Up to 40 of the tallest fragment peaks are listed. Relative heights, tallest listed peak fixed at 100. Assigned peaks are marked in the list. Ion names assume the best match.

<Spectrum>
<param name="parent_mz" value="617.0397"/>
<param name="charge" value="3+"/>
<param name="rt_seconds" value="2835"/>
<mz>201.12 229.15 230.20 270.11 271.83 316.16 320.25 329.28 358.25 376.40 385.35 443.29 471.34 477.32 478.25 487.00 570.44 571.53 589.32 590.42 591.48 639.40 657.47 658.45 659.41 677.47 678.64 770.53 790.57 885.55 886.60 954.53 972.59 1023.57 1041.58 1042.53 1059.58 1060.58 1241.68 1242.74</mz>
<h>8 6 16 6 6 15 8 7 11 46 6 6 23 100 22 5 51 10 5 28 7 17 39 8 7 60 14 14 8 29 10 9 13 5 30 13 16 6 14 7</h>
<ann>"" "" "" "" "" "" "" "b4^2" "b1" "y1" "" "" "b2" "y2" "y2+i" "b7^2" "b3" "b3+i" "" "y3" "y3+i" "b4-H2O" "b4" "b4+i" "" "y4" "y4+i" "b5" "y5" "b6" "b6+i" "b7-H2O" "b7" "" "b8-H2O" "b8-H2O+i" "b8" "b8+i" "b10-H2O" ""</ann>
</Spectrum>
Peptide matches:
  [+229.1629]-QLVSLDSSLSITK[+229.1629]	99%
Modifications: a TMT 6/10/11-plex tag on the N-terminus and a TMT 6/10/11-plex tag on K13
Chemical formula: C76[13C]8H147N17[15N]2O26
Theoretical neutral mass: 1848.0974 Da
Bonds covered: 12 of 12
From protein: NPC1-like intracellular cholesterol transporter 1 (Npc1l1, Q6T3U4)
Residues: 95-107
Observed mass: 1848.097 Da
Stretches of unproven order: none

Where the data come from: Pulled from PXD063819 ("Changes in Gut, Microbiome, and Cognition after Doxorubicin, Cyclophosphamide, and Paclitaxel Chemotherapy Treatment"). Derived from Mus musculus. Proteins were cut into peptides with trypsin. What were the spectra measured on? Orbitrap Eclipse. Fragment tolerance: 0.5 m/z.